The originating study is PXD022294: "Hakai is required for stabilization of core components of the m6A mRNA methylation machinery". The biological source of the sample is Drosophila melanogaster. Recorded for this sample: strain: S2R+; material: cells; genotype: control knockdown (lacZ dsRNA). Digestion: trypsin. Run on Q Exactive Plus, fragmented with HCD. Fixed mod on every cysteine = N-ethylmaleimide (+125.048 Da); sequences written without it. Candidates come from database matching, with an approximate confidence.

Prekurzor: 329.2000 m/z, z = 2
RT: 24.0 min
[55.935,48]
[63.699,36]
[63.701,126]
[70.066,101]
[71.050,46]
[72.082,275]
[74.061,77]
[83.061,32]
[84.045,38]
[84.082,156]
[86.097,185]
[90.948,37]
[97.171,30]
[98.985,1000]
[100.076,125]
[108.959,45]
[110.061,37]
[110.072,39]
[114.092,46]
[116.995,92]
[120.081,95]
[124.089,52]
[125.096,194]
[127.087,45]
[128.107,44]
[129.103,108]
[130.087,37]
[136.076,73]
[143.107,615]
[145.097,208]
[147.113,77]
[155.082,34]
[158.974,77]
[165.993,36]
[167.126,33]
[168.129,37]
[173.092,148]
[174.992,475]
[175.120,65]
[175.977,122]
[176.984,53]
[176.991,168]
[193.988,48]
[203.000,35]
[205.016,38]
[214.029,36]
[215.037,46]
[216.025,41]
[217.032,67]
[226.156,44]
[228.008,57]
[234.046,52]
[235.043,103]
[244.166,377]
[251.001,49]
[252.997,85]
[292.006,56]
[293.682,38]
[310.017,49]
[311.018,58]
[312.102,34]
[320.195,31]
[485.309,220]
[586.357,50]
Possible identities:
1. ATGAIPK	highly likely, 90%
Precursor error: -0.4 ppm; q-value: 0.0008; Observed mass: 656.385 Da
Peak annotations: 244.17 y2, 485.31 y5, 145.10 a2, 86.10 imm(L/I), 84.08 imm(K-17), 173.09 b2, 129.10 y1-18, 70.07 imm(P), 74.06 imm(T), 147.11 y1, 586.36 y6, 226.16 y2-18, 293.68 y6^2, 130.09 y1-17, 155.08 b2-18, 320.20 parent-18^2